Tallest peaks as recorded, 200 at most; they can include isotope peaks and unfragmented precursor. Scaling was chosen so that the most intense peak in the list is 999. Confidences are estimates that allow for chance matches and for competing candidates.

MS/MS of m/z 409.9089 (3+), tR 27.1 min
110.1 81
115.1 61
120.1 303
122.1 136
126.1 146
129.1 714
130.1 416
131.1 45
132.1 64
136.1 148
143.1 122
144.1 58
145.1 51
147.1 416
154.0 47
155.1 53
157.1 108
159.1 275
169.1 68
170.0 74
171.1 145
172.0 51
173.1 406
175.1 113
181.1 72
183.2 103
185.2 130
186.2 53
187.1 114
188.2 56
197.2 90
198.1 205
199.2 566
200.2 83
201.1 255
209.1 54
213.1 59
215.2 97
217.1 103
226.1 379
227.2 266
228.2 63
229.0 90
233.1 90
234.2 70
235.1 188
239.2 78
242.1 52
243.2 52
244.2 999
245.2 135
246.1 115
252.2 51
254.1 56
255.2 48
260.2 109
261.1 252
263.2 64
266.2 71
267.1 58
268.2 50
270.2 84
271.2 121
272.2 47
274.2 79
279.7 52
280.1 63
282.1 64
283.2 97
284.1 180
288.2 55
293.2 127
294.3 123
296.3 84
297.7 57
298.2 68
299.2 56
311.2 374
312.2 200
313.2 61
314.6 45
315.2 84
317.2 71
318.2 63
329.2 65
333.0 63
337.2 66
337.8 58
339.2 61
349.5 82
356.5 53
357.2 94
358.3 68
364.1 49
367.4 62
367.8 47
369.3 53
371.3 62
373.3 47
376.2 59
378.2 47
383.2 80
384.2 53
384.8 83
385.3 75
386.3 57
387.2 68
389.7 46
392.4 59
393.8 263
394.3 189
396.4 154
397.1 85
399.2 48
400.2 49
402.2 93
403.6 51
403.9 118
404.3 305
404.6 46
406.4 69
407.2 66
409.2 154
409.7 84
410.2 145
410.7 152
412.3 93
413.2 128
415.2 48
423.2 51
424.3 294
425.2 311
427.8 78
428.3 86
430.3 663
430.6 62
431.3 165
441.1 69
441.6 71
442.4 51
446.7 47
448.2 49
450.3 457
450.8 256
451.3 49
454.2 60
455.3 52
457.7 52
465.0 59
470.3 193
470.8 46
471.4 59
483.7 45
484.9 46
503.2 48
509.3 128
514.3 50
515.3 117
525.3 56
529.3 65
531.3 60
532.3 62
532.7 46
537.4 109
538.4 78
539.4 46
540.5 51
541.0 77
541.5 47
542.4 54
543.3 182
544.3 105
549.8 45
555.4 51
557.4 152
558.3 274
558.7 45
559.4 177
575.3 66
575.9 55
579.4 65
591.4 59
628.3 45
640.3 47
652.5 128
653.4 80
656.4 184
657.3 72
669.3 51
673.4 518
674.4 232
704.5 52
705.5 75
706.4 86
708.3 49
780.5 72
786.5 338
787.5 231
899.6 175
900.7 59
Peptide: QSILLDKWPK
Confidence in the match: confident, 99%
Precursor error: +2.1 ppm; Share of listed intensity explained: 31%; Backbone bonds with an ion: 7 of 9; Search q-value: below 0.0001; Source protein: Isoleucine--tRNA ligase (Nmar_1120, A9A4N8); Neutral mass: 1226.705 Da
Fragment matches:
m/z 244.2: y2
m/z 129.1: y1-H2O
m/z 430.3: y3
m/z 673.4: y5
m/z 450.3: y7++
m/z 147.1: y1
m/z 226.1: y2-H2O
m/z 311.2: b3-H2O
m/z 786.5: y6
m/z 425.2: b4-NH3
m/z 404.3: parent-H2O+++
m/z 159.1: immonium W
m/z 558.3: y4
m/z 393.8: y6++
m/z 674.4: y5 M+1
m/z 198.1: b2-H2O
m/z 899.6: y7
m/z 413.2: y3-NH3
m/z 537.4: b5-H2O
m/z 329.2: b3
m/z 900.7: y7 M+1
m/z 555.4: b5

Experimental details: The biological source of the sample is Nitrosopumilus maritimus SCM1. Sample details: strain: SCM1; material: whole cells; medium: trace metal clean medium with 1 mM ammonia. Proteolytic enzyme: trypsin. Mass spectrometer used: Orbitrap Fusion. Fragment masses are of low resolution, good to about 0.5 m/z.